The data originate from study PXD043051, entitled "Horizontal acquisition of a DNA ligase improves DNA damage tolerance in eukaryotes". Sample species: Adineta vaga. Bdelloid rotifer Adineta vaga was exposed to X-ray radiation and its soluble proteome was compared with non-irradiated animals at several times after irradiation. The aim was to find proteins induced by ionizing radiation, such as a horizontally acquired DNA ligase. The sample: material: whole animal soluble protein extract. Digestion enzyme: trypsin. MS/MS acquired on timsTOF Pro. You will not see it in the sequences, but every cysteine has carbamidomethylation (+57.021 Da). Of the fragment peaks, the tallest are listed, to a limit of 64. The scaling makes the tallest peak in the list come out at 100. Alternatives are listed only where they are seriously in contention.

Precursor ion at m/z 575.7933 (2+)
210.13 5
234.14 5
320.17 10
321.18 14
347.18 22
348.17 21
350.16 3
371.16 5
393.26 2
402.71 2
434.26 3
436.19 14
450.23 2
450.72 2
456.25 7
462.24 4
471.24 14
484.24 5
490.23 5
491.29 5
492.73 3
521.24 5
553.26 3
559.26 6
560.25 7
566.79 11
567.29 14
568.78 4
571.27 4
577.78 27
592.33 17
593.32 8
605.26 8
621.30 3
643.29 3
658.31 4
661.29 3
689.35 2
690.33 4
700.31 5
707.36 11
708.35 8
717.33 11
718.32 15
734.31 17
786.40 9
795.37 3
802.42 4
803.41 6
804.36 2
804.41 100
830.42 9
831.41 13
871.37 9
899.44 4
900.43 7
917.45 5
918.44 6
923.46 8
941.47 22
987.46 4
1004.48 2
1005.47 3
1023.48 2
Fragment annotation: -
Candidate sequences: no peptide assigned
Observed mass: 1149.572 Da